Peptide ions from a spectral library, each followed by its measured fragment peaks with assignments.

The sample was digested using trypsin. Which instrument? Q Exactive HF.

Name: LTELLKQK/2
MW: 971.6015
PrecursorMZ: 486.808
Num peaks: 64
120.081 19
127.087 4
129.066 7
129.102 100 y1-H2O
130.050 6
130.066 6
130.087 12 y1-NH3
136.076 22
142.122 6
145.098 4
146.061 4
147.113 9 y1
155.082 6
156.077 7
157.096 4
158.060 9
158.093 5
159.077 4
159.091 6
169.097 5
169.133 7
173.093 5
173.128 7
175.087 13
175.119 20
181.096 4
183.112 6
183.148 4
186.124 5
187.145 7 a2
197.129 11 b2-H2O
199.108 5
201.124 7
203.102 6
204.137 5
212.104 5
213.086 5
215.139 9 b2
218.151 5
218.580 4
221.104 7
226.119 6
226.155 7
230.150 4
231.097 6
235.118 5
240.134 9
242.186 6
244.167 4
249.097 7
257.159 4 y2-H2O
258.108 6
260.198 5
272.171 5
275.171 6 y2
302.804 5
326.170 5 b3-H2O
344.181 6 b3
358.126 4
361.196 5
403.269 4 y3
439.226 6
629.432 7 y5
758.477 7 y6
Chance of being right: 95%

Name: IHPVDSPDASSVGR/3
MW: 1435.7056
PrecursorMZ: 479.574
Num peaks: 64
120.081 15
127.087 9
129.102 100
130.065 14
130.086 12
136.076 53
140.082 9
141.102 8
142.062 9
147.113 16
155.081 12
156.076 14
158.092 14 y1-NH3
159.076 8
159.112 9
166.061 20
167.082 9
169.134 20
171.112 12
173.129 25
175.119 48 y1
176.082 25
184.073 11
197.129 16
201.122 8
204.077 9
212.067 12
212.103 11
213.088 19
215.115 8 y2-NH3
221.104 71
223.157 8 a2
226.155 9
228.183 8
234.124 11
240.135 13
244.166 11
249.098 50
251.150 27 b2
258.147 12
272.172 10
312.160 8
327.250 20
329.193 47
331.208 9 y3
355.245 31
418.242 27 y4
426.208 10
443.231 9
444.222 12
472.287 12
488.254 17
505.274 17 y5
516.315 27
576.311 17 y6
587.326 21
595.321 13
611.267 10
631.335 12
649.327 10 b6
728.399 12
781.385 12
787.444 8
844.461 19
Chance of being right: 99%

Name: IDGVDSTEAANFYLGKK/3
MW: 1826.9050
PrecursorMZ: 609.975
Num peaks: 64
120.081 40 immonium F
129.066 12
129.102 100 y1-H2O
130.051 7
130.087 28 y1-NH3
136.076 29 immonium Y
147.113 32 y1
157.098 10
159.092 9
169.098 8
171.076 7
173.056 7
175.120 9
183.114 17
186.124 28
187.145 21
199.108 67
201.124 29 a2
203.067 8
204.135 12
212.103 9
213.087 9
215.104 7
215.138 8
226.119 11
227.103 33
229.118 28 b2
231.098 10
240.097 30
244.131 7
261.156 35
272.123 17 internal-DGV
275.209 9 y2
276.158 8
284.123 22
286.103 10
286.140 19 b3
298.105 8
300.157 11
332.197 21
332.229 24 y3
333.155 8 internal-ANF
339.205 9
369.141 19
385.172 10
387.152 10 internal-DGVD
391.197 7
413.163 21
445.312 25 y4
479.262 28
515.226 7
552.304 10
594.290 28
666.346 8
693.361 22
746.380 9
755.448 10 y6
806.443 8
869.491 15 y7
940.519 22 y8
992.501 20
1011.564 22 y9
1121.542 10
1140.604 10 y10
Chance of being right: 99%